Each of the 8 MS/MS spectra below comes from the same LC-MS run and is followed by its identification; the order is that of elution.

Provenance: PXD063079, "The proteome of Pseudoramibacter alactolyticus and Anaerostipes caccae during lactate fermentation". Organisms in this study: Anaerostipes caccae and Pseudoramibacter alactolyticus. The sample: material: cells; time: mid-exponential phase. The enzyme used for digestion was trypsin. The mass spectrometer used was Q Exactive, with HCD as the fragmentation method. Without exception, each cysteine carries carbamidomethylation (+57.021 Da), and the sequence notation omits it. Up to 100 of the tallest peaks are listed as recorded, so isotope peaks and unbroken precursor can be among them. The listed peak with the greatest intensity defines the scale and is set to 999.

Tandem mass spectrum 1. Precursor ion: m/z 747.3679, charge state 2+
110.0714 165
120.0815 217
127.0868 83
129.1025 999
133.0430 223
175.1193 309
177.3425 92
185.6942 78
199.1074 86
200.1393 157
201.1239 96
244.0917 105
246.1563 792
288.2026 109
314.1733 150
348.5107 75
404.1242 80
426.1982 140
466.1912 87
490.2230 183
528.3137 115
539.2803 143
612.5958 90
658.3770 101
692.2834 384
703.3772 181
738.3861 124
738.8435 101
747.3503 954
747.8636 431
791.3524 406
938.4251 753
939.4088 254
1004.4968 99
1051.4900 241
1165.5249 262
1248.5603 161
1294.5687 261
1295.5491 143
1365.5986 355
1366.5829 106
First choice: KAENLFVSDEDAR [almost certain, 99%]
Formula: C63H100N18O24
Protein: 3-isopropylmalate dehydratase large subunit (leuC, B0MIT8)
Organism: Anaerostipes caccae
Measured neutral mass: 1492.721 Da
Fragment assignments: 175.1193 y(1) | 246.1563 y(2) | 490.2230 y(4) | 692.2834 y(6) | 791.3524 y(7) | 938.4251 y(8) | 1051.4900 y(9) | 1165.5249 y(10) | 1294.5687 y(11) | 200.1393 b(2) | 703.3772 b(6) | 1004.4968 b(9) | 1248.5603 b(11) | 426.1982 b(4)-NH3 | 539.2803 b(5)-NH3 | 738.8435 parent-NH3++ | 244.0917 internal EN | 120.0815 immonium F

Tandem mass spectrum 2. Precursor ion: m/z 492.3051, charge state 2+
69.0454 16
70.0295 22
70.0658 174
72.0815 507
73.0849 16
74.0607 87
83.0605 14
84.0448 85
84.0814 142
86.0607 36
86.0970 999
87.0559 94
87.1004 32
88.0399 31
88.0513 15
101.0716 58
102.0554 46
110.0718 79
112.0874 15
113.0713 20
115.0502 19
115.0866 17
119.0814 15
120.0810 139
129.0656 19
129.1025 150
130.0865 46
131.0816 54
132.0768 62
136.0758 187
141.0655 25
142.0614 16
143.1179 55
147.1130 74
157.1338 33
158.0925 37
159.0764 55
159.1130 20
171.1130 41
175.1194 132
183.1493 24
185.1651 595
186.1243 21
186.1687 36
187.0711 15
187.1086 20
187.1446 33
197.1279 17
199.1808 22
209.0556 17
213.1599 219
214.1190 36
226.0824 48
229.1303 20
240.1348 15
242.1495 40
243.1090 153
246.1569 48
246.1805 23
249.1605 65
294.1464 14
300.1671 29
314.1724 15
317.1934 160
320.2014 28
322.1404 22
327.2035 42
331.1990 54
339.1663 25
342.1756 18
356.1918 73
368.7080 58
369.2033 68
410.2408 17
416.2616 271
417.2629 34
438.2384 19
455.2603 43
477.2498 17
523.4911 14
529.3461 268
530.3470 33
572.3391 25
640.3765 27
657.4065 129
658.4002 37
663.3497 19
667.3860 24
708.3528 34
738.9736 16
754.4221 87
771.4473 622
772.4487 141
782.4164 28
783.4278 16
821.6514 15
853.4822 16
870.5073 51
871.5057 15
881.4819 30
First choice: LVNQLVAAR [almost certain, 99%]
Formula: C43H78N14O12
Protein: YqeY-like protein (ANACAC_02740, B0MGM2)
Organism: Anaerostipes caccae
Measured neutral mass: 982.596 Da
Fragment assignments: 175.1194 y(1) | 246.1569 y(2) | 317.1934 y(3) | 416.2616 y(4) | 529.3461 y(5) | 657.4065 y(6) | 771.4473 y(7) | 870.5073 y(8) | 213.1599 b(2) | 327.2035 b(3) | 455.2603 b(4) | 158.0925 y(1)-NH3 | 229.1303 y(2)-NH3 | 300.1671 y(3)-NH3 | 640.3765 y(6)-NH3 | 754.4221 y(7)-NH3 | 853.4822 y(8)-NH3 | 438.2384 b(4)-NH3 | 185.1651 a(2) | 143.1179 internal VA-CO | 171.1130 internal VA | 186.1243 internal VN-CO | 214.1190 internal VN | 242.1495 internal QL | 243.1090 internal NQ | 342.1756 internal VNQ | 356.1918 internal NQL | 72.0815 immonium V | 84.0448 immonium Q-NH3 | 86.0970 immonium L/I | 87.0559 immonium N | 101.0716 immonium Q | 112.0874 immonium R-NH3 | 73.0849 immonium V isotope | 87.1004 immonium L/I isotope | 186.1687 a(2) isotope | 417.2629 y(4) isotope | 530.3470 y(5) isotope | 772.4487 y(7) isotope | 871.5057 y(8) isotope

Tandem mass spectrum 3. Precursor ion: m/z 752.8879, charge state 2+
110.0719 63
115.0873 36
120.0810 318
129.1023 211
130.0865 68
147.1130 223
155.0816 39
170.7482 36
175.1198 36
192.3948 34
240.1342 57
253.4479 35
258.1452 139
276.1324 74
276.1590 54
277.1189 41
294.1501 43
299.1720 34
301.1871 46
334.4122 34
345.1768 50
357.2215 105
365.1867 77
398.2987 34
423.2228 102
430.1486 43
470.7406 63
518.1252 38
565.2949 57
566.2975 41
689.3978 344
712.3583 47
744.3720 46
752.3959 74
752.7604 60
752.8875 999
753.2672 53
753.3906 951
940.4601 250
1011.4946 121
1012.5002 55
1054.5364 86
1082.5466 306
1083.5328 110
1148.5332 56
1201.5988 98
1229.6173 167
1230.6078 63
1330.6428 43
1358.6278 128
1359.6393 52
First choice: VTRPEEIDAAFEK [almost certain, 99%]
Formula: C66H105N17O23
Protein: Acetolactate synthase (ilvB, B0M9P0)
Organism: Anaerostipes caccae
Measured neutral mass: 1503.761 Da
Fragment assignments: 147.1130 y(1) | 276.1590 y(2) | 423.2228 y(3) | 565.2949 y(5) | 1148.5332 y(10) | 357.2215 b(3) | 712.3583 b(6) | 940.4601 b(8) | 470.7406 b(8)++ | 1011.4946 b(9) | 1082.5466 b(10) | 1229.6173 b(11) | 1358.6278 b(12) | 129.1023 y(1)-H2O | 130.0865 y(1)-NH3 | 258.1452 y(2)-H2O | 744.3720 parent-NH3++ | 752.8875 parent++ | 277.1189 internal FE | 120.0810 immonium F | 566.2975 y(5) isotope | 753.3906 parent++ isotope | 1012.5002 b(9) isotope | 1359.6393 b(12) isotope

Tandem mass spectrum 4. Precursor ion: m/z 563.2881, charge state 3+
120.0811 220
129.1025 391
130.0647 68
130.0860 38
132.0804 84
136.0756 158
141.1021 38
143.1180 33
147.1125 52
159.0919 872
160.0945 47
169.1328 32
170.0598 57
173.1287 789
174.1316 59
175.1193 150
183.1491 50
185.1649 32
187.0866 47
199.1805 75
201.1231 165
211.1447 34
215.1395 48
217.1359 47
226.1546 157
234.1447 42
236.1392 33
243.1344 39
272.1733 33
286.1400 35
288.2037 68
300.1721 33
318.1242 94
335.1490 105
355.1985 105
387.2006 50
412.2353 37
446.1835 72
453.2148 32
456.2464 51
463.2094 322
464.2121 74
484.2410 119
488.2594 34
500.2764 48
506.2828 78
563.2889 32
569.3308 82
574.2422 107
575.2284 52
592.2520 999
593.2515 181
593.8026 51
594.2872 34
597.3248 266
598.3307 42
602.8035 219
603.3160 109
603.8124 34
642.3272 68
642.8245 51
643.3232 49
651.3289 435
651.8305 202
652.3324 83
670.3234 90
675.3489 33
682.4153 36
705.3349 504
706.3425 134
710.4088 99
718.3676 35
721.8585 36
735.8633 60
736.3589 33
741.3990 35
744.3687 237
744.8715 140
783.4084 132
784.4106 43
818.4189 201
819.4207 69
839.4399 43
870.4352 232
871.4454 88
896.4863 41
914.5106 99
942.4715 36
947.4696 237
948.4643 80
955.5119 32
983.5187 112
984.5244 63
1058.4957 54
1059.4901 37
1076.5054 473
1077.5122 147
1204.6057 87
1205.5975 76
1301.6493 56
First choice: SLWPKEELIEQCR [almost certain, 99%]
Formula: C74H118N20O23S
Protein: Ornithine carbamoyltransferase (argF, B0M9C8)
Organism: Anaerostipes caccae
Measured neutral mass: 1686.842 Da
Fragment assignments: 175.1193 y(1) | 335.1490 y(2) | 463.2094 y(3) | 592.2520 y(4) | 705.3349 y(5) | 818.4189 y(6) | 947.4696 y(7) | 1076.5054 y(8) | 1204.6057 y(9) | 602.8035 y(9)++ | 1301.6493 y(10) | 651.3289 y(10)++ | 744.3687 y(11)++ | 201.1231 b(2) | 387.2006 b(3) | 741.3990 b(6) | 870.4352 b(7) | 983.5187 b(8) | 318.1242 y(2)-NH3 | 446.1835 y(3)-NH3 | 574.2422 y(4)-H2O | 575.2284 y(4)-NH3 | 1058.4957 y(8)-H2O | 593.8026 y(9)-H2O++ | 594.2872 y(9)-NH3++ | 642.3272 y(10)-H2O++ | 735.8633 y(11)-NH3++ | 173.1287 a(2) | 563.2889 parent+++ | 215.1395 internal EL-CO | 226.1546 internal PK | 243.1344 internal EL | 272.1733 internal LW-CO | 300.1721 internal LW | 355.1985 internal PKE | 412.2353 internal WPK | 484.2410 internal PKEE | 597.3248 internal PKEEL | 710.4088 internal PKEELI | 159.0919 immonium W | 160.0945 immonium W isotope | 174.1316 a(2) isotope | 464.2121 y(3) isotope | 593.2515 y(4) isotope | 598.3307 internal PKEEL isotope | 642.8245 y(10)-H2O++ isotope | 643.3232 y(10)-H2O++ 2nd isotope | 651.8305 y(10)++ isotope | 652.3324 y(10)++ 2nd isotope | 706.3425 y(5) isotope | 736.3589 y(11)-NH3++ isotope | 744.8715 y(11)++ isotope | 819.4207 y(6) isotope | 871.4454 b(7) isotope | 984.5244 b(8) isotope | 1059.4901 y(8)-H2O isotope | 1077.5122 y(8) isotope

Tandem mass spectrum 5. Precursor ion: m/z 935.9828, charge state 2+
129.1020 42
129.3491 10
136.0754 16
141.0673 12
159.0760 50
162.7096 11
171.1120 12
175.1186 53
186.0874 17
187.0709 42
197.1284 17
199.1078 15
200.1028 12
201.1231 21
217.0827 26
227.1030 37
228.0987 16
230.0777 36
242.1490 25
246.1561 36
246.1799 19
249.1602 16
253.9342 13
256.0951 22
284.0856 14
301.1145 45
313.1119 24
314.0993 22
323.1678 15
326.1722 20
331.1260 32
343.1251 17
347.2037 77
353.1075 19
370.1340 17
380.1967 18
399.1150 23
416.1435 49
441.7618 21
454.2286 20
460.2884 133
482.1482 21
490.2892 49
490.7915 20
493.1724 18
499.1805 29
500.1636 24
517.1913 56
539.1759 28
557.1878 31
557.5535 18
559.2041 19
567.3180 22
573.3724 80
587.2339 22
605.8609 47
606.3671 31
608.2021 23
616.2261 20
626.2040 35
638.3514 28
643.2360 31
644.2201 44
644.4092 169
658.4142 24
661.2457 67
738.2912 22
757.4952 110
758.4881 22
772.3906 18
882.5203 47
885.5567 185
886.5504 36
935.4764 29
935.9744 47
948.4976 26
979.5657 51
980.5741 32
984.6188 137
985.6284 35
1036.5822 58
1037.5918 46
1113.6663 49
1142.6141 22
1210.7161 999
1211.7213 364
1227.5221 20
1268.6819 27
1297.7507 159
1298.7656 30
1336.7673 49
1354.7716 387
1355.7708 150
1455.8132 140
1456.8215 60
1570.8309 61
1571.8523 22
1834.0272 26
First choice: DANDTGSPEVQIAILTAR [almost certain, 99%]
Formula: C78H131N23O30
Protein: Small ribosomal subunit protein uS15 (rpsO, B0M9S5)
Organism: Anaerostipes caccae
Measured neutral mass: 1869.951 Da
Fragment assignments: 175.1186 y(1) | 246.1561 y(2) | 347.2037 y(3) | 460.2884 y(4) | 573.3724 y(5) | 644.4092 y(6) | 757.4952 y(7) | 885.5567 y(8) | 984.6188 y(9) | 1113.6663 y(10) | 1210.7161 y(11) | 605.8609 y(11)++ | 1297.7507 y(12) | 1354.7716 y(13) | 1455.8132 y(14) | 1570.8309 y(15) | 187.0709 b(2) | 301.1145 b(3) | 416.1435 b(4) | 517.1913 b(5) | 661.2457 b(7) | 1336.7673 y(13)-H2O | 284.0856 b(3)-NH3 | 399.1150 b(4)-NH3 | 499.1805 b(5)-H2O | 500.1636 b(5)-NH3 | 557.1878 b(6)-NH3 | 643.2360 b(7)-H2O | 644.2201 b(7)-NH3 | 159.0760 a(2) | 935.9744 parent++ | 186.0874 internal AN | 199.1078 internal PE-CO | 217.0827 internal DT | 227.1030 internal PE | 230.0777 internal ND | 242.1490 internal QI | 313.1119 internal NDT-H2O | 326.1722 internal PEV | 331.1260 internal NDT | 454.2286 internal PEVQ | 567.3180 internal PEVQI | 638.3514 internal PEVQIA | 606.3671 y(11)++ isotope | 985.6284 y(9) isotope | 1211.7213 y(11) isotope | 1355.7708 y(13) isotope | 1456.8215 y(14) isotope

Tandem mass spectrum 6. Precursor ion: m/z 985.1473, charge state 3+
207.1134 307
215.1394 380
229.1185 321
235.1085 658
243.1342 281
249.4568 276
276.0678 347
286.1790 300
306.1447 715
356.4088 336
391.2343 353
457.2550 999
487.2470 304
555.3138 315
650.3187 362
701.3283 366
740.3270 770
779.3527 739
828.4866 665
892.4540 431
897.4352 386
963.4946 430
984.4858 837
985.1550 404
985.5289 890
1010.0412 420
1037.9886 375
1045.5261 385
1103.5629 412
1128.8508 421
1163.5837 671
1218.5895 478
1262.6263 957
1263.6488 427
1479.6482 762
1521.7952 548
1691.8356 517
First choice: ITTGVKDICTDCDLVVEAAIENM(ox)EIK [highly likely, 90%]
Formula: C123H209N31O46S3
Protein: 3-hydroxybutyryl-CoA dehydrogenase (ANACAC_00254, B0M9N2)
Organism: Anaerostipes caccae
Measured neutral mass: 2952.420 Da
Fragment assignments: 650.3187 y(5) | 779.3527 y(6) | 892.4540 y(7) | 963.4946 y(8) | 1163.5837 y(10) | 1262.6263 y(11) | 215.1394 b(2) | 828.4866 b(8) | 1479.6482 b(13) | 740.3270 b(13)++

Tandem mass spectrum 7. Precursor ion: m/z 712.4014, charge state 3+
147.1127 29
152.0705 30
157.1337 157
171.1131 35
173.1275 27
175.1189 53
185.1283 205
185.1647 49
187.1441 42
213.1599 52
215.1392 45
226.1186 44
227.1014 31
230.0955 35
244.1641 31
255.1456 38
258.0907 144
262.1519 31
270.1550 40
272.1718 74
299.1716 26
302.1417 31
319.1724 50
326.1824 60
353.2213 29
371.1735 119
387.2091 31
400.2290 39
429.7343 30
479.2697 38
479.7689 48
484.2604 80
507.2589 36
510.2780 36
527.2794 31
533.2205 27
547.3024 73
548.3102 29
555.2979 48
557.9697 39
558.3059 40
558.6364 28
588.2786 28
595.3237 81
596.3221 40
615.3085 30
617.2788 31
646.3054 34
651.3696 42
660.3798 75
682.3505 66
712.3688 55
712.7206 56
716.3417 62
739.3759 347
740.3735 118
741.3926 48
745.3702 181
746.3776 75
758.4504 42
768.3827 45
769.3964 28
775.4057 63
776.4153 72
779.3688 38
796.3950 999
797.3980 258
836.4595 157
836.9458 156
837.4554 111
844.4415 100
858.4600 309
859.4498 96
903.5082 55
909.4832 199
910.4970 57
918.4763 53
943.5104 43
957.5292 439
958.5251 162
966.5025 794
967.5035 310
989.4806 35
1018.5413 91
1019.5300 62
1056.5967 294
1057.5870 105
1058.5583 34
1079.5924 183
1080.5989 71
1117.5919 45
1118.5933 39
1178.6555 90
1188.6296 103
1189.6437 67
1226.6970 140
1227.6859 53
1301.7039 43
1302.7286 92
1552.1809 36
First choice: IKSDSDVLVVIGIGGSYLGSR [highly likely, 90%]
Formula: C94H159N25O31
Protein: Glucose-6-phosphate isomerase (pgi, B0MH85)
Organism: Anaerostipes caccae
Measured neutral mass: 2134.182 Da
Fragment assignments: 175.1189 y(1) | 262.1519 y(2) | 319.1724 y(3) | 595.3237 y(5) | 682.3505 y(6) | 739.3759 y(7) | 796.3950 y(8) | 909.4832 y(9) | 966.5025 y(10) | 1079.5924 y(11) | 1178.6555 y(12) | 646.3054 b(6) | 745.3702 b(7) | 858.4600 b(8) | 429.7343 b(8)++ | 957.5292 b(9) | 479.2697 b(9)++ | 1056.5967 b(10) | 1226.6970 b(12) | 302.1417 y(3)-NH3 | 779.3688 y(8)-NH3 | 171.1131 internal IG | 185.1647 internal VL-CO | 213.1599 internal VL | 596.3221 y(5) isotope | 740.3735 y(7) isotope | 746.3776 b(7) isotope | 797.3980 y(8) isotope | 958.5251 b(9) isotope | 967.5035 y(10) isotope | 1080.5989 y(11) isotope

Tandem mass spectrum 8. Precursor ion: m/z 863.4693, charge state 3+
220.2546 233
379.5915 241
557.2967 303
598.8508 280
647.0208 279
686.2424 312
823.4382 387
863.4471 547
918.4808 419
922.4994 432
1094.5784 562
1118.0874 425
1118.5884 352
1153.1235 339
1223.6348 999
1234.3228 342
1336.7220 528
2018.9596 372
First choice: IGIASQALGLAEGALEATVEYVKER [highly likely, 90%]
Formula: C114H190N30O38
Protein: Acyl-CoA dehydrogenase, C-terminal domain protein (ANACAC_00253, B0M9N1)
Organism: Anaerostipes caccae
Measured neutral mass: 2587.386 Da
Fragment assignments: 823.4382 y(6) | 922.4994 y(7) | 1094.5784 y(9) | 1223.6348 y(10) | 1336.7220 y(11) | 1153.1235 y(22)++